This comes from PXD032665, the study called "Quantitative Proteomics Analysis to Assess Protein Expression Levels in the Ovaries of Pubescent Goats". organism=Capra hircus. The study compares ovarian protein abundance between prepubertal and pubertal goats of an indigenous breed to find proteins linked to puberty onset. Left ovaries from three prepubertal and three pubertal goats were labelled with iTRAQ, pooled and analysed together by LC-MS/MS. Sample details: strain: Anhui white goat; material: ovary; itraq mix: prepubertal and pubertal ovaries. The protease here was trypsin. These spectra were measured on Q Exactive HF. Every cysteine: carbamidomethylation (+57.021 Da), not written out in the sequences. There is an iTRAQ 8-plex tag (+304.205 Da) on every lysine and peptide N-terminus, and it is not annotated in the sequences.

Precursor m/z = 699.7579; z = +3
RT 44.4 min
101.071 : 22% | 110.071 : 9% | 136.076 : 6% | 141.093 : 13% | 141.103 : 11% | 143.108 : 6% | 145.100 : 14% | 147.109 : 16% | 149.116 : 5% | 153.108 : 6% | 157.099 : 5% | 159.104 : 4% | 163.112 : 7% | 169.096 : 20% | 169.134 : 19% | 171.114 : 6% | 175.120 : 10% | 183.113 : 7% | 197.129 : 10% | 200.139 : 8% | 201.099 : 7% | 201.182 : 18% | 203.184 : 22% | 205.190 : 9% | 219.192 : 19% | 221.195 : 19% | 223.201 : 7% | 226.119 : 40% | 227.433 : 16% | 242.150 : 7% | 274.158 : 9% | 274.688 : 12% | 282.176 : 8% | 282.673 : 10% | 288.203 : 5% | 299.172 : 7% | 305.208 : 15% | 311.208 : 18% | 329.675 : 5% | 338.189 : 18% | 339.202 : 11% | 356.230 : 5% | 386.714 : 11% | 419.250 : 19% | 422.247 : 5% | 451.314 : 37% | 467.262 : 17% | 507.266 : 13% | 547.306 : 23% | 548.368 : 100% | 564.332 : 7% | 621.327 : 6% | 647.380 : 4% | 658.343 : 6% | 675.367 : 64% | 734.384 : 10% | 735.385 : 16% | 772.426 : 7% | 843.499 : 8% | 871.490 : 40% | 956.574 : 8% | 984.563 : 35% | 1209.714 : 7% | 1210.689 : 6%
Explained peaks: 101.071 = immonium Q | 226.119 = int. PAG | 242.150 = int. AGL | 274.688 = y(2)++ | 282.176 = int. LPA | 305.208 = tag ion | 339.202 = int. LPAG | 419.250 = b(1) | 451.314 = y(1) | 547.306 = b(2) | 548.368 = y(2) | 647.380 = a(3) | 658.343 = b(3)-NH3 | 675.367 = b(3) | 772.426 = b(4) | 871.490 = b(5) | 956.574 = a(6) | 984.563 = b(6)
Peptide call: NQQPVLPAGLQVPK [0.99]
Modified residues: only the fixed ones; Elemental formula: C81[13C]14H161N25[15N]2O25; Theoretical neutral mass: 2096.2567 Da; Error: -2.3 ppm; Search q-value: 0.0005; From protein: Exosome complex component 10 (EXOSC10, A0A8C2RY39); Observed mass: 2096.252 Da; Residues the ladder does not order: P7-V12